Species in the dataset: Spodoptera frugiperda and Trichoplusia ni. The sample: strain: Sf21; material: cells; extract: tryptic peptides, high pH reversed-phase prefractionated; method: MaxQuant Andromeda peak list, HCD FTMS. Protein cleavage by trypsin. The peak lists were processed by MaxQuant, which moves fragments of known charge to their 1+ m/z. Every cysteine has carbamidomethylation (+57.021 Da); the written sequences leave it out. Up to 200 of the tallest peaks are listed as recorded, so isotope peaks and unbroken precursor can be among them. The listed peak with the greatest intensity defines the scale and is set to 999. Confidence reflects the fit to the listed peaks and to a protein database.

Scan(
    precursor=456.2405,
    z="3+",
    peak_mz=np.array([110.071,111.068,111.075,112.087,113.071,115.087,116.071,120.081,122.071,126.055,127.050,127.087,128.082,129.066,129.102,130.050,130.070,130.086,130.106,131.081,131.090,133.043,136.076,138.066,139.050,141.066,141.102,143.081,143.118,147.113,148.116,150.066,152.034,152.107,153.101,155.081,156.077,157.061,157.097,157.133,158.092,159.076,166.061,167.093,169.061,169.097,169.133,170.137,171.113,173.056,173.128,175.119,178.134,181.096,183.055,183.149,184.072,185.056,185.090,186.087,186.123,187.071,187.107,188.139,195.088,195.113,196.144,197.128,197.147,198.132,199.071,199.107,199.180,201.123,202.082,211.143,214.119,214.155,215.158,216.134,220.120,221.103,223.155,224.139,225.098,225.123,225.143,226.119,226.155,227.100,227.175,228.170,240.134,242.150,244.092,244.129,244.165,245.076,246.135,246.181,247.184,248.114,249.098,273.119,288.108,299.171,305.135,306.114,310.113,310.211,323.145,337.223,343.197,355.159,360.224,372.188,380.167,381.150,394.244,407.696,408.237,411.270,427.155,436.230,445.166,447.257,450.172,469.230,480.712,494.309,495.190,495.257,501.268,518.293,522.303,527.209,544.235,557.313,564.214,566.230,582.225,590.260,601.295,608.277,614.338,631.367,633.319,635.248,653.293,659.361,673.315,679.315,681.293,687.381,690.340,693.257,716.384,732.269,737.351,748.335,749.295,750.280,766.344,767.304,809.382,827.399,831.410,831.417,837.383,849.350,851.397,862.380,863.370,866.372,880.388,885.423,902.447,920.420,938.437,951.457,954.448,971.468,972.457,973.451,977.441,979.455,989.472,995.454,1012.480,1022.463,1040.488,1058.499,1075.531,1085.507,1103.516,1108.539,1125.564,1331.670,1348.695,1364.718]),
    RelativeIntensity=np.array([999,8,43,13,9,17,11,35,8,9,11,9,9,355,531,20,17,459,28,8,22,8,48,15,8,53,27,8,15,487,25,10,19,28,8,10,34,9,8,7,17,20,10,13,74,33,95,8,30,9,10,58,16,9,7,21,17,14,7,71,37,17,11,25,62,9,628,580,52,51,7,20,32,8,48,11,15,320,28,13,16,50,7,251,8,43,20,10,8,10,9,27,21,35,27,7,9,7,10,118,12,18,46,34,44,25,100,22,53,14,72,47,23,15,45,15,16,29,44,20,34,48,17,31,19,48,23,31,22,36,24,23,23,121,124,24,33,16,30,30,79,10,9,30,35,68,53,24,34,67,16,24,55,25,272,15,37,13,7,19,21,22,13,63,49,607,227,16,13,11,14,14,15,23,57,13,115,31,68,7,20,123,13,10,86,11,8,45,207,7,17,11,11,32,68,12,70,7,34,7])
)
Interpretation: QIIGQHGDASNVK (confident)
Modifications: none
Elemental formula: C57H95N19O20
Error: -0.3 ppm
Neutral mass: 1365.700 Da
Fragment assignments: Imm-H (110.07) | y8 (827.40) | y1-H2O (129.10) | y1 (147.11) | y1-NH3 (130.09) | a2 (214.16) | y7 (690.34) | b2-H2O (224.14) | b8-H2O (831.41) | y10 (1012.48) | b5-H2O (522.30) | y5 (518.29) | y2 (246.18) | b9-H2O (902.45) | internal GQH (323.15) | internal GQ (186.09) | y11 (1125.56) | b11-H2O (1103.52) | y9-NH3 (938.44) | b6-H2O (659.36) | internal HG (195.09) | y6 (633.32) | internal HGD (310.11) | internal AS-H2O (141.07) | y8-H2O (809.38) | internal SN (202.08) | y4 (447.26) | b3-H2O (337.22) | y10-NH3 (995.45) | y3 (360.22) | b4-H2O (394.24) | b2-NH3 (225.12) | Imm-H iso1 (111.08) | internal NV-CO (186.12) | b7-H2O (716.38) | b2 (242.15) | internal ASN (273.12) | internal II-CO (199.18) | internal IGQH (436.23) | y9-H2O^2 (469.23) | internal IG (171.11) | internal HGDA (381.15) | a2 iso1 (215.16) | internal GDA (244.09) | y2-H2O (228.17) | y1 iso1 (148.12) | internal IGQ (299.17) | y3-NH3 (343.20) | y5-NH3 (501.27) | y1-NH3 iso1 (131.09) | internal AS (159.08) | b2-H2O iso1 (225.14) | internal GQ-CO (158.09) | internal SN-H2O (184.07) | internal DA (187.07) | y7-NH3 (673.32) | internal GQHG (380.17) | internal NV (214.12) | internal ASNV (372.19) | internal IG-CO (143.12) | internal HG-CO (167.09) | y11-NH3 (1108.54) | y2 iso1 (247.18) | internal II (227.18) | internal GD (173.06) | b10-H2O (989.47) | internal AS-CO (131.08)